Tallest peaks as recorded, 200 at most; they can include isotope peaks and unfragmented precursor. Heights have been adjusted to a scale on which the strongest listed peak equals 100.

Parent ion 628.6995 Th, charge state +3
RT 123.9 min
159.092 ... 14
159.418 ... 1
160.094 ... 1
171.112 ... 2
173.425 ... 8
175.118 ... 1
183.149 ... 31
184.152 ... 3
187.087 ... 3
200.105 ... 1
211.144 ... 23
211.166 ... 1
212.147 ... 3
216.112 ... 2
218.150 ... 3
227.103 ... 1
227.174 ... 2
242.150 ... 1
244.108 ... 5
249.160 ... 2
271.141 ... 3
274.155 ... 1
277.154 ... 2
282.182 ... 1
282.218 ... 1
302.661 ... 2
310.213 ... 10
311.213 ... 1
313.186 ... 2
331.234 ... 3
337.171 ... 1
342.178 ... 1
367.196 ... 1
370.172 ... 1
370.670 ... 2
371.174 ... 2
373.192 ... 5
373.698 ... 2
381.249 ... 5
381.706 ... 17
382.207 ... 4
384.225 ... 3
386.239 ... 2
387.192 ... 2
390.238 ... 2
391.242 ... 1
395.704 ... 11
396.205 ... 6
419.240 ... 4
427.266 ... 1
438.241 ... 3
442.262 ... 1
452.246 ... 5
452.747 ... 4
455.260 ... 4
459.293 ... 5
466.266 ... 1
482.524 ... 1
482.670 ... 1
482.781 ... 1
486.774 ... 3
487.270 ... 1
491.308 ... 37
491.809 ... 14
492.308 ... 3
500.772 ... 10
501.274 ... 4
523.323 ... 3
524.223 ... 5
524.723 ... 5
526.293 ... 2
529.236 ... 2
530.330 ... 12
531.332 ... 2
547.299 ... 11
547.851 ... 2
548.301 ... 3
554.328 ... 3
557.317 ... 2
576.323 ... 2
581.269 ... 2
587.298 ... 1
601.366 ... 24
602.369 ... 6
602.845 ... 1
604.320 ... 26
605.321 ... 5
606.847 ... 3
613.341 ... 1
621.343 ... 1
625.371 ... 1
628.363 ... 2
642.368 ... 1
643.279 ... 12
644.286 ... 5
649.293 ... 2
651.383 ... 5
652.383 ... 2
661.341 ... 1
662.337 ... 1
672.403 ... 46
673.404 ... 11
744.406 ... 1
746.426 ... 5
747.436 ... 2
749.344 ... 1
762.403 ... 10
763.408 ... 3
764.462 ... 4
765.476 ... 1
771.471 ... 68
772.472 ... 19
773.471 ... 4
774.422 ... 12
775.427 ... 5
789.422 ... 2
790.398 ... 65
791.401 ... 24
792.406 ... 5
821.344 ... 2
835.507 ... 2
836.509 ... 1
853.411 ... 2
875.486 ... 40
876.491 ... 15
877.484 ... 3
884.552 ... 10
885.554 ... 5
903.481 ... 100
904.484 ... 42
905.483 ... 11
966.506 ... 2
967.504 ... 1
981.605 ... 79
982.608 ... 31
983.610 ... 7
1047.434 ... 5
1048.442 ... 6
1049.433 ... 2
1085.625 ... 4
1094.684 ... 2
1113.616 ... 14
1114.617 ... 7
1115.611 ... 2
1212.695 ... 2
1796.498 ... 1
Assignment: RYVQGWLPIVAAAQLAK
Confidence in the match: almost certain, 99%
Error: -0.8 ppm | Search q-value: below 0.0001 | Protein match: Aminoglycoside phosphotransferase domain-containing protein (CLOSTASPAR_00705, C0CUL3) | Precursor neutral mass: 1883.077 Da | Order not fixed by the main ion series: R1-V3, A16-K17
Marked peaks: immonium W 159.09, immonium W 13C 160.09, internal VA 171.11, internal LP-CO 183.15, internal LP-CO 13C 184.15, internal AQ 200.11, internal LP 211.14, internal LP 13C 212.15, internal GW-CO 216.11, y2 218.15, internal QL 242.15, internal GW 244.11, internal AAQ 271.14, b4++ 274.16, b5++ 302.66, internal PIV 310.21, internal PIV 13C 311.21, internal AQL 313.19, y3 331.23, internal AAAQ 342.18, internal PIVA 381.25, internal AAQL 384.23, y8++ 386.24, b6-NH3++ 387.19, b6++ 395.70, b6++ 13C 396.21, b3 419.24, y4-NH3 442.26, b7++ 452.25, b7++ 13C 452.75, y4 459.29, y10++ 491.31, y10++ 13C 491.81, y10++ 13C2 492.31, b8++ 500.77, b8++ 13C 501.27, internal PIVAAA 523.32, y5 530.33, y5 13C 531.33, b4 547.30, y11++ 547.85, b4 13C 548.30, b9++ 557.32, a5 576.32, b5-NH3 587.30, y6 601.37, y6 13C 602.37, b5 604.32, b5 13C 605.32, b10++ 606.85, b11++ 642.37, y7 672.40, y7 13C 673.40, a6 762.40, a6 13C 763.41, y8 771.47, y8 13C 772.47, y8 13C2 773.47, b6 790.40, b6 13C 791.40, b6 13C2 792.41, a7 875.49, a7 13C 876.49, y9 884.55, y9 13C 885.55, b7 903.48, b7 13C 904.48, b7 13C2 905.48, y10 981.61, y10 13C 982.61, y10 13C2 983.61, a9 1085.63, y11 1094.68, b9 1113.62, b9 13C 1114.62, b10 1212.70

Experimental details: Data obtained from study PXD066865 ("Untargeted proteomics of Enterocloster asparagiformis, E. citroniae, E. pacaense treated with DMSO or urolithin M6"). Experimental condition: material: cell lysate; treatment: vehicle (DMSO); time: 4 h. Proteins were cut into peptides with trypsin. Measured on Orbitrap Fusion.